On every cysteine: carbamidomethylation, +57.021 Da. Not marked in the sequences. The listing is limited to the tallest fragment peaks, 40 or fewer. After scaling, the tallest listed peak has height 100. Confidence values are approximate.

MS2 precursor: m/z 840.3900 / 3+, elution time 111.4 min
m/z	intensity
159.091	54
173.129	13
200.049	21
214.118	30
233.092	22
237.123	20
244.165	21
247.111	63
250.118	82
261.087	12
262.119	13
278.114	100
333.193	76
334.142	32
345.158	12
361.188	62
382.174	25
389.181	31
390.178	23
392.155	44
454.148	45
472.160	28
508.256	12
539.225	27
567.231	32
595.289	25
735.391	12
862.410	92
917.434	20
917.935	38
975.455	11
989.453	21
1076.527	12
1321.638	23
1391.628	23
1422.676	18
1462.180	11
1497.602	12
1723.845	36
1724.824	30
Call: NYNFQQPGFTSGTGHFTAMVWK picked at isotope +1
Match confidence: likely, 75%
Other possibilities: NYNFQQ[Deamidated]PGFTSGTGHFTAMVWK [unlikely, 10%]; NYNFQ[Deamidated]QPGFTSGTGHFTAMVWK [unlikely, 5%]
Source protein: Golgi-associated plant pathogenesis-related protein 1 (GLIPR2, Q9H4G4); Taxon: Homo sapiens
Marked peaks for the leading candidate:
159.091 immonium W
250.118 a2
261.087 b2-17
262.119 int NF
278.114 b2
333.193 y2
390.178 int NFQ
392.155 b3
539.225 b4
735.391 y6
862.410 y16^2
917.434 y17-18^2
917.935 y17-17^2
1076.527 y9
1321.638 y12
1422.676 y13
1723.845 y16

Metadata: Source species: Homo sapiens. Recorded for this sample: material: monocyte culture supernatant (secretome); method: SDS-PAGE in-gel digest, nanoLC-MS/MS Q Exactive HCD, label-free. The peptides result from digestion with trypsin. The spectra were recorded with HCD fragmentation.